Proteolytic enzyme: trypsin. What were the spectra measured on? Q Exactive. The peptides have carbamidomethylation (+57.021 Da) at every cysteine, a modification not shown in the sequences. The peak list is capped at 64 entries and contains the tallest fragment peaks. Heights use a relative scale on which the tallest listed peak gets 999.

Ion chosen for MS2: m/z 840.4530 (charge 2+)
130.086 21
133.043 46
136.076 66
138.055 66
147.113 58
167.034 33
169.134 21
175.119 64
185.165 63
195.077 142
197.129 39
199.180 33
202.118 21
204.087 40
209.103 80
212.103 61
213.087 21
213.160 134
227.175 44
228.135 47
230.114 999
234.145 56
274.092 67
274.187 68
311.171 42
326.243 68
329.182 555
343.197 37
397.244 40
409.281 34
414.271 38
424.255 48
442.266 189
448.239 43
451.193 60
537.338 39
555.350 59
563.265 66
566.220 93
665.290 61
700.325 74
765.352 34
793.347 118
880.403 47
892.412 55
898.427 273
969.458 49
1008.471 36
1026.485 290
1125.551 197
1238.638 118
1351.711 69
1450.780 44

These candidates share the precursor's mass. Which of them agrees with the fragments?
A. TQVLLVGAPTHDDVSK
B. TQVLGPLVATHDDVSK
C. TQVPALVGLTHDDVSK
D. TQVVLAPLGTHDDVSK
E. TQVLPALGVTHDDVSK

A, namely TQVLLVGAPTHDDVSK.

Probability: 99%
Identified fragments: y1-NH3 at 130.086, y1 at 147.113, VL-CO internal at 185.165, LL-CO internal at 199.180, a2 at 202.118, b2-H2O at 212.103, b2-NH3 at 213.087, VL internal at 213.160, LL internal at 227.175, QV internal at 228.135, b2 at 230.114, y2 at 234.145, b3-H2O at 311.171, VLL internal at 326.243, b3 at 329.182, a4 at 414.271, b4-H2O at 424.255, b4 at 442.266, y4 at 448.239, PTHD internal at 451.193, b5-H2O at 537.338, b5 at 555.350, y5 at 563.265, PTHDD internal at 566.220, PTHDDV internal at 665.290, y6 at 700.325, y8 at 898.427, y9 at 969.458, y10-H2O at 1008.471, y10 at 1026.485, y11 at 1125.551, y12 at 1238.638, y13 at 1351.711, y14 at 1450.780